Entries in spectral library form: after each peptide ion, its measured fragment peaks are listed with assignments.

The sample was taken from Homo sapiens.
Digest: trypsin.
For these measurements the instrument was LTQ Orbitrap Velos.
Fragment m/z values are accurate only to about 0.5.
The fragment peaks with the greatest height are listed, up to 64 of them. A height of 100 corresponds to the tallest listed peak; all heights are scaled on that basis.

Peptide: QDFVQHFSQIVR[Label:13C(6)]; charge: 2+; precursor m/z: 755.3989
<peaks>
277.17 1.41
299.15 1.34
334.14 1.44
349.17 1.02
391.13 1.91
417.20 1.43
434.21 2.56
440.23 1.62
445.18 2.60
462.22 1.75
473.25 2.03 b4-NH3
488.23 1.87
497.24 3.59
510.43 2.64
514.26 2.22
521.34 2.44 y4
527.22 18.40
547.32 2.12
560.31 2.69 y9(2+)
587.29 3.37
608.34 5.78 y5
624.50 3.16
625.35 3.45
633.72 8.98 y10(2+)
634.40 3.63
640.39 2.64
642.32 3.56
720.36 15.61
721.40 6.75
736.46 5.96
737.41 33.96 b6-H2O or y6-H2O
738.35 44.21 b6-NH3 or y6-NH3
745.68 10.53
746.59 100.00 precursor-H2O(2+)
747.30 15.16 precursor-NH3(2+)
793.29 1.25
794.30 1.11
795.40 2.10
824.41 1.26
827.56 1.07
867.61 1.38
885.43 2.74 b7-NH3
892.41 7.65 y7
893.40 2.43 y7 iso1
897.54 1.33
902.41 3.29 b7
903.50 1.70 b7 iso1
939.68 1.42
943.61 1.31
955.50 1.68
963.55 1.12
989.15 1.96
990.37 1.21
991.43 1.88
1020.47 4.99 y8
1021.46 1.33 y8 iso1
1039.47 1.58
1119.57 1.70
1163.39 1.02
1312.49 1.78
</peaks>
Certainty: 0.99

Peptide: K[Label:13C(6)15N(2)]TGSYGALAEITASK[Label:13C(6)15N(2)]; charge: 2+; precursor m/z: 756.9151
<peaks>
242.12 8.67 y2
313.21 8.25 y3
364.28 6.32
414.24 22.68 y4
509.28 8.34 y5-H2O
527.30 31.42 y5
528.33 6.60
545.28 9.42 b5
547.32 5.22
591.70 5.47
601.36 5.48
618.60 7.52
639.41 11.86 y6-NH3
655.28 7.61 b7-H2O
656.34 20.03 y6
657.29 8.59 y6 iso1
673.34 15.16 b7
679.96 15.78 b14(2+) or y14-H2O(2+)
727.41 43.16 y7
728.42 13.66 y7 iso1
738.73 38.89
739.41 35.47
740.37 12.43
747.77 100.00 precursor-H2O(2+)
748.40 43.73
786.42 14.76 b8
839.57 6.88 b9-H2O
840.47 34.67 y8
841.47 13.12 y8 iso1
857.45 13.78 b9
858.48 6.74 b9 iso1
905.42 11.63
906.39 9.81
911.53 15.06 y9
912.60 8.44 y9 iso1
968.53 65.43 y10
969.51 32.54 y10 iso1
986.52 23.99 b10
987.52 11.99 b10 iso1
1015.04 6.12
1081.65 5.55 b11-H2O
1091.46 12.41
1092.53 6.45
1099.54 23.50 b11
1100.59 13.51 b11 iso1
1131.63 22.27 y11
1132.63 13.22 y11 iso1
1178.48 12.31
1179.55 8.58
1182.61 5.88 b12-H2O
1200.64 17.11 b12
1201.71 8.01 b12 iso1
1218.76 8.14 y12
1219.68 7.24 y12 iso1
1253.66 8.44 b13-H2O
1271.66 20.65 b13
1272.74 13.85 b13 iso1
1275.68 40.77 y13
1276.64 29.20 y13 iso1
1340.67 5.92 b14-H2O
1358.68 21.98 b14
1359.67 19.91
1376.72 55.66 y14
1377.73 42.97 y14 iso1
</peaks>
Certainty: 0.99

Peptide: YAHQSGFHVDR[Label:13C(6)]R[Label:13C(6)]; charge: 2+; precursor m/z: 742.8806
<peaks>
266.05 1.32
282.12 2.94
308.22 1.58
325.19 9.26 y2-H2O
326.22 3.50
342.21 2.43
343.19 24.65 y2
354.10 1.77
372.12 3.37 b3
389.19 1.56
431.17 1.53
432.18 2.27
433.19 2.51
441.25 1.42
452.47 2.97
500.18 2.91 b4
518.26 1.82
540.24 2.46 y4-NH3
544.44 1.91
548.37 3.79
557.34 2.54 y4
586.36 4.28
595.42 4.89
608.41 2.82
611.40 7.98
617.13 7.87
625.88 10.73 y10(2+)
652.67 3.12
661.43 7.16 y11(2+)
710.14 14.14
710.96 9.55
712.41 23.77
724.48 17.31
725.41 31.10
733.93 100.00 precursor-H2O(2+)
734.81 7.56
791.24 4.43 b7
792.27 1.24 b7 iso1
823.34 1.62 y6-H2O
837.32 1.20
848.57 1.48
881.42 2.42 y7-NH3
903.41 3.08
904.43 4.78
908.33 3.52
924.40 3.70
926.42 2.54
927.42 2.86
928.31 3.48 b8
967.43 2.26 y8-H2O
968.39 5.62 y8-NH3
985.41 1.93
1027.34 4.89 b9
1028.35 2.18 b9 iso1
1052.51 1.61
1096.49 3.55 y9-NH3
1124.29 3.59 b10-H2O
1125.35 2.84
1142.34 58.45 b10
1143.36 37.72 b10 iso1
1304.47 7.24 b11
1305.43 4.68 b11 iso1
1322.46 5.80
1323.44 2.44
</peaks>
Certainty: 0.99